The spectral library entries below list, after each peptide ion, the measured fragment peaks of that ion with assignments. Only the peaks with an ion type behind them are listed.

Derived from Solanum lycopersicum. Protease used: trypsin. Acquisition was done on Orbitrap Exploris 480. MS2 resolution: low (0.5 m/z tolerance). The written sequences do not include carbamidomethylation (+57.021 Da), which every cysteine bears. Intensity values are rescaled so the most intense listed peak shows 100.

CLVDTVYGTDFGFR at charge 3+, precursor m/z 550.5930
133.0=8% <a1>
136.1=100% <imm Y>
158.1=7% <y1-NH3>
175.1=9% <y1>
246.1=40% <a2>
256.0=7% <b2-H2O>
274.1=36% <b2>
373.2=23% <b3>
374.1=4% <b3 isotope>
379.2=22% <y3>
488.1=11% <b4>
509.2=4% <y4-NH3>
526.3=69% <y4>
527.2=15% <y4 isotope>
571.3=15% <b5-H2O>
572.3=5% <b5-H2O isotope>
589.2=11% <b5>
641.3=22% <y5>
642.3=9% <y5 isotope>
742.3=9% <y6>
743.5=5% <y6 isotope>
799.4=57% <y7>
800.4=19% <y7 isotope>
944.4=19% <y8-H2O>
945.5=8% <y8-H2O isotope>
962.4=23% <y8>
963.4=14% <y8 isotope>
Probability correct: 99%

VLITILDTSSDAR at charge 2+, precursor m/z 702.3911
175.1=7% <y1>
185.1=46% <a2>
213.2=64% <b2>
229.2=6% <y2-NH3>
246.1=49% <y2>
326.2=11% <b3>
361.3=4% <y3>
409.3=32% <b4-H2O>
410.3=7% <b4-H2O isotope>
427.3=17% <b4>
448.2=5% <y4>
512.5=4% <a5>
522.3=7% <b5-H2O>
535.3=14% <y5>
536.3=4% <y5 isotope>
540.4=7% <b5>
636.3=45% <y6>
637.3=6% <y6 isotope>
733.3=5% <y7-H2O>
751.3=65% <y7>
752.2=13% <y7 isotope>
846.4=6% <y8-H2O>
864.4=100% <y8>
865.4=27% <y8 isotope>
977.5=46% <y9>
978.4=17% <y9 isotope>
1060.5=6% <y10-H2O>
1078.5=89% <y10>
1079.5=30% <y10 isotope>
1173.6=4% <y11-H2O>
1191.6=41% <y11>
1192.7=16% <y11 isotope>
Probability correct: 99%